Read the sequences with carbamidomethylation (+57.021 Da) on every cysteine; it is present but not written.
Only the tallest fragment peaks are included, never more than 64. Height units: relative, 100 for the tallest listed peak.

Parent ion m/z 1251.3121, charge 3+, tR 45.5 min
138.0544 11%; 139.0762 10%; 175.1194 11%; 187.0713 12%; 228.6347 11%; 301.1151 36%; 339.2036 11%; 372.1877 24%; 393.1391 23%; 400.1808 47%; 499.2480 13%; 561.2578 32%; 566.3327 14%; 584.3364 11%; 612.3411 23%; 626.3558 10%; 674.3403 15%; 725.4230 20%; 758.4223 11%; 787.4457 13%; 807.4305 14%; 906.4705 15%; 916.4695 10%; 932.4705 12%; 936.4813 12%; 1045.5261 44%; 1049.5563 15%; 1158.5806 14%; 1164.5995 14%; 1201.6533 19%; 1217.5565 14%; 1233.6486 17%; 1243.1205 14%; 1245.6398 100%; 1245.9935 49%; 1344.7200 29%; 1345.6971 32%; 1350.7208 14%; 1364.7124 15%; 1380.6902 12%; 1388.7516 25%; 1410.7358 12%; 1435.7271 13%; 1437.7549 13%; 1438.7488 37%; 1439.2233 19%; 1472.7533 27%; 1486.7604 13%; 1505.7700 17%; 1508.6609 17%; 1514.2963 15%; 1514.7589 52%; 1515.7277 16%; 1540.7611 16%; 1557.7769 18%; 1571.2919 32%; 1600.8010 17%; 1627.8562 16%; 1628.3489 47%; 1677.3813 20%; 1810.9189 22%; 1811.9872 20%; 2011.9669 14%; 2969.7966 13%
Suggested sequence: GENVVLLGEIDLEKESDTPLQQVSIEEILEEQR
Assignment confidence: 99%
Elemental formula: C161H267N41O61
Precursor error: +2.5 ppm
Intensity explained: 46%
Cleavages seen: 18 of 32
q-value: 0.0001
Protein: U6 snRNA-associated Sm-like protein LSm1 (LSM1, O15116)
Location: 68-100
Species: Homo sapiens
Observed mass: 3750.914 Da
Annotation: 175.1194 (y1); 187.0713 (b2); 301.1151 (b3); 339.2036 (int(PLQ)); 372.1877 (a4); 400.1808 (b4); 499.2480 (b5); 561.2578 (y4); 566.3327 (int(PLQQV)); 584.3364 (a6); 612.3411 (b6); 674.3403 (y5); 725.4230 (b7); 787.4457 (y6); 916.4695 (y7); 1045.5261 (y8); 1158.5806 (y9); 1245.6398 (y10); 1344.7200 (y11); 1345.6971 (b25-NH3²⁺); 1364.7124 (b13-NH3); 1472.7533 (y12); 1505.7700 (y26-NH3²⁺); 1600.8010 (y13); 1810.9189 (y15)

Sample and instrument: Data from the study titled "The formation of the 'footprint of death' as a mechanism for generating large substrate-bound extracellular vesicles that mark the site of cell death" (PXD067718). The sample was taken from Homo sapiens. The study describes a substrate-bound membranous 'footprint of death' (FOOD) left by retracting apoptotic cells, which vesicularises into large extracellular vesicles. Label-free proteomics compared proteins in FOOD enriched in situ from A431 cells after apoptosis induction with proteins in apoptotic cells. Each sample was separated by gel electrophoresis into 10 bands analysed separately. Sample details: strain: A431; treatment: BH3-mimetic cocktail (ABT-737 plus S63845); dose: 2.5 µM ABT-737, 0.5 µM S63845. Cleaved with trypsin. MS2 spectra: HCD, acquired on Orbitrap Eclipse.